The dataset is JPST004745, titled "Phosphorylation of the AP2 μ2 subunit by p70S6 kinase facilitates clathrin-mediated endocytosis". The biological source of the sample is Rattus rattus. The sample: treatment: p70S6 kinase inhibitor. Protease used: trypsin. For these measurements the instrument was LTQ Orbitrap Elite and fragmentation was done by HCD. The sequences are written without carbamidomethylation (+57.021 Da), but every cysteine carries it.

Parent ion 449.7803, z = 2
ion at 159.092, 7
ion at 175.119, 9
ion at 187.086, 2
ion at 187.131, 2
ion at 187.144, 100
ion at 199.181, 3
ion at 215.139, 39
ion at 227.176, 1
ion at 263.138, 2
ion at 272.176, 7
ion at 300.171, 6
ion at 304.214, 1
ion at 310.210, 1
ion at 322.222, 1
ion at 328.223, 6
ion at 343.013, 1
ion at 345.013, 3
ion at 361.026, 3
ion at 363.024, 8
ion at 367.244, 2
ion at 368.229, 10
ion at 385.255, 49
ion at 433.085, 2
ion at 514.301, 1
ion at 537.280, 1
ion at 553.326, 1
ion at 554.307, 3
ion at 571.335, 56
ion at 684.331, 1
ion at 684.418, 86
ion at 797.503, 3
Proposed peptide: TLLWPLR [99%]
Mass error: +2.7 ppm
Share of listed intensity explained: 93%
Bonds covered: 5 of 6
From protein: Tubulin tyrosine ligase like 12 (Ttll12, D4A1Q9)
Position in protein: 268-274
Peptide ends: one end was not made by the enzyme
Order not shown by the fragments: P5-L6
Fragment matches:
m/z 159.09: immonium W
m/z 175.12: y_1
m/z 187.14: a_2
m/z 199.18: int. LL-CO
m/z 215.14: b_2
m/z 227.18: int. LL
m/z 272.18: int. LW-CO
m/z 300.17: int. LW
m/z 310.21: b_3-H2O
m/z 328.22: b_3
m/z 367.24: y_3-H2O
m/z 368.23: y_3-NH3
m/z 385.26: y_3
m/z 514.30: b_4
m/z 553.33: y_4-H2O
m/z 554.31: y_4-NH3
m/z 571.34: y_4
m/z 684.42: y_5
m/z 797.50: y_6